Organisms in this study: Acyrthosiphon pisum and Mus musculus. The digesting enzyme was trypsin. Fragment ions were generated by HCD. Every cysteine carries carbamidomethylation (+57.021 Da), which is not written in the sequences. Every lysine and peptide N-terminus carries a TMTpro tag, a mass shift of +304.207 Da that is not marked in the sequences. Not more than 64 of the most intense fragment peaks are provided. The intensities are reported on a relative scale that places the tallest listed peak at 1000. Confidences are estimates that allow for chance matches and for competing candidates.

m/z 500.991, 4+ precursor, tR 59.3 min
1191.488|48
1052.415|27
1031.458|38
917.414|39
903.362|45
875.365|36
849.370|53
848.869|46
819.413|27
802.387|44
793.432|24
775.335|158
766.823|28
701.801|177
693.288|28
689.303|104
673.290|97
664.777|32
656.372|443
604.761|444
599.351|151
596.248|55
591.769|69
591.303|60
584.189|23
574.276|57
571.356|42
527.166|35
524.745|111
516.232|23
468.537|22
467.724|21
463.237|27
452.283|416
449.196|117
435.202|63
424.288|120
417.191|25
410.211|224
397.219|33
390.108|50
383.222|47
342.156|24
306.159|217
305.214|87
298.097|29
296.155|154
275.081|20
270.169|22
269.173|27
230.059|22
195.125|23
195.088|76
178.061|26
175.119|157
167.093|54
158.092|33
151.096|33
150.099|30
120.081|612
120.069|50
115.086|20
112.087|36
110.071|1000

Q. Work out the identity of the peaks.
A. y1 +R = 175.119 | y2 +M = 306.159 | y3 +E = 435.202 | y4 +R = 591.303 | y4 2+ = 296.155 | y6 +LD = 819.413 | y6 2+ = 410.211 | y7 2+ +D = 467.724 | y8 2+ +N = 524.745 | y9 2+ +C = 604.761 | y10 2+ +H = 673.290 | y10 3+ = 449.196 | y11 2+ +G = 701.801 | y12 2+ +F = 775.335 | b1 +F = 452.283 | b2 +F = 599.351 | b3 +G = 656.372 | b4 +H = 793.432 | b4 2+ = 397.219 | b7 2+ +CND = 591.769 | y1-NH3 = 158.092 | y3-H2O = 417.191 | y4-NH3 = 574.276 | y5-NH3 = 689.303 | y6-NH3 = 802.387 | y7-NH3 = 917.414 | y8-NH3 = 1031.458 | y8-NH3 2+ = 516.232 | y9-NH3 = 1191.488 | y9-NH3 2+ = 596.248 | y10-NH3 2+ = 664.777 | y11-NH3 2+ = 693.288 | y12-NH3 2+ = 766.823 | a1 = 424.288 | a2 = 571.356 | internal-GH-CO = 167.093 | internal-GH = 195.088 | internal-CN = 275.081 | internal-HC = 298.097 | internal-FGH = 342.156 | internal-CND = 390.108 | internal-HCND = 527.166 | imm(H) = 110.071 | imm(R-NH3) = 112.087 | imm(F) = 120.081 | cleaved tag = 305.214

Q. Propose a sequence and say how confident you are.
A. FFGHCNDLDREMR (confidence 0.99)

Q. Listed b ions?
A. b1, b2, b3, b4 and b7.

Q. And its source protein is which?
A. COX assembly mitochondrial protein 2 homolog (Cmc2, Q8K199, Mus musculus), residues 33 to 45.

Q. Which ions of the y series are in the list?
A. y1, y2, y3, y4, y6, y7, y8, y9, y10, y11 and y12.